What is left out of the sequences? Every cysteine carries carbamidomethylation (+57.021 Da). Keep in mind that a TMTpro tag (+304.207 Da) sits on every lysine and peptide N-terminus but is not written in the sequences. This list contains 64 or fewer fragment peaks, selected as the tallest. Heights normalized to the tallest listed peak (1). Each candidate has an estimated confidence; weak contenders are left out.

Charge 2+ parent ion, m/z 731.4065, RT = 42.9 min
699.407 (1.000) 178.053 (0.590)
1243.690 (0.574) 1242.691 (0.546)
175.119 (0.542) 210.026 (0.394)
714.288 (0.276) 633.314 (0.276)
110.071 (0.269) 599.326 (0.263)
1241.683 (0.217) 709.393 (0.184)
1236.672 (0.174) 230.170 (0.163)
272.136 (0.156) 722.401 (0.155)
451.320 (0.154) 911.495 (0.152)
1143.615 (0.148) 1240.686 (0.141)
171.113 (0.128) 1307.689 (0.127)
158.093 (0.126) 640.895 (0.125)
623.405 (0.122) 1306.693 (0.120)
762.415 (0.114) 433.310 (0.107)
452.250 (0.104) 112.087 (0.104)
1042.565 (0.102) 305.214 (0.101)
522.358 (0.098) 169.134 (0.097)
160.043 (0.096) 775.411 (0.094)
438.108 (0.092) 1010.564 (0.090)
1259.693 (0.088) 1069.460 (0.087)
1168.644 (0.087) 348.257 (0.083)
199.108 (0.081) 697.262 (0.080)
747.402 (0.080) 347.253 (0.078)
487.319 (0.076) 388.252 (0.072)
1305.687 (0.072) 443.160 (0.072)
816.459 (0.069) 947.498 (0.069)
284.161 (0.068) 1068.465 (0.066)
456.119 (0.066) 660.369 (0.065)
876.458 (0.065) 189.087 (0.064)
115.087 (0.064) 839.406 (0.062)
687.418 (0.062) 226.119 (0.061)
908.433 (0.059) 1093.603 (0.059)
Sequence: M(ox)VCQTAK
Match probability: 0.80
Neutral mass: 1460.798 Da
Peaks accounted for: 451.32 y1 | 522.36 y2 | 623.41 y3 | 911.50 y5 | 1010.56 y6 | 452.25 b1 | 839.41 b4 | 433.31 y1-H2O | 487.32 b2-CH4SO | 775.41 b4-CH4SO | 876.46 b5-CH4SO | 947.50 b6-CH4SO | 699.41 parent-CH4SO++ | 722.40 parent-H2O++ | 305.21 tag ion

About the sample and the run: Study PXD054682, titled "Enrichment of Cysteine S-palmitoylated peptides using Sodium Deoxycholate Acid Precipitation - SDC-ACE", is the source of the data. Species listed for the study: Acyrthosiphon pisum and Mus musculus. Sample details: material: tissue membrane protein fraction (pooled TMT mix of six tissues); tmt channels: kidney, heart, brain, liver, brown adipose tissue, white adipose tissue (2 replicates each), tissue mixture; extract: SDC-ACE enriched de-palmitoylated peptides; method: TMTpro labelling, high pH RP fractionation, Orbitrap Exploris 480, HCD; fraction: high pH fraction 05. Proteins were proteolysed with trypsin. Fragmentation: HCD.